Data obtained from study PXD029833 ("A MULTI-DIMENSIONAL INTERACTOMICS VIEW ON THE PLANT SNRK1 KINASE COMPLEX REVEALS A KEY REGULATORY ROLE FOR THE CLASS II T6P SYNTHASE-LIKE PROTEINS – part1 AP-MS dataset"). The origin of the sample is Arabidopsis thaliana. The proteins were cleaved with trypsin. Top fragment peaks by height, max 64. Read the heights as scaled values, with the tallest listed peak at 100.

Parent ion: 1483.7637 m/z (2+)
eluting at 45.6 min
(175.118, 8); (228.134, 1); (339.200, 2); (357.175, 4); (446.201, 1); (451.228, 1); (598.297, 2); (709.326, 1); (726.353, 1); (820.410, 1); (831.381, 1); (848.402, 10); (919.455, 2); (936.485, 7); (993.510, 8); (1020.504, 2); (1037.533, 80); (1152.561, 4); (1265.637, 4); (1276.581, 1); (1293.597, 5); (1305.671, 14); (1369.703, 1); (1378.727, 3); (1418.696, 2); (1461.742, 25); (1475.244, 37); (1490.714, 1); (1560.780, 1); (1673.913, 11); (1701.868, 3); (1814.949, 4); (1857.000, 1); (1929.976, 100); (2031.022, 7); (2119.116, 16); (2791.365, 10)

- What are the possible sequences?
  INEMFGRPGYQPVVLIDTPLQFFER, 99%

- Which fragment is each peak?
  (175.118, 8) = y1+; (228.134, 1) = b2+; (339.200, 2) = internal PLQ; (357.175, 4) = b3+; (446.201, 1) = internal PGYQ; (451.228, 1) = y3+; (598.297, 2) = y4+; (709.326, 1) = y5-NH3+; (726.353, 1) = y5+; (820.410, 1) = a7+; (831.381, 1) = b7-NH3+; (848.402, 10) = b7+; (919.455, 2) = y7-NH3+; (936.485, 7) = y7+; (993.510, 8) = unknown; (1020.504, 2) = y8-NH3+; (1037.533, 80) = y8+; (1152.561, 4) = y9+; (1265.637, 4) = y10+; (1276.581, 1) = b11-NH3+; (1293.597, 5) = b11+; (1305.671, 14) = y22++; (1369.703, 1) = unknown; (1378.727, 3) = y11+; (1418.696, 2) = y24-NH3++; (1461.742, 25) = unknown; (1475.244, 37) = prec-NH3++; (1490.714, 1) = unknown; (1560.780, 1) = unknown; (1673.913, 11) = y14+; (1701.868, 3) = b15+; (1814.949, 4) = b16+; (1857.000, 1) = unknown; (1929.976, 100) = b17+; (2031.022, 7) = b18+; (2119.116, 16) = y18+; (2791.365, 10) = unknown

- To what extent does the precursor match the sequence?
  The calculated m/z is 1483.7653, so the error is -1.1 ppm.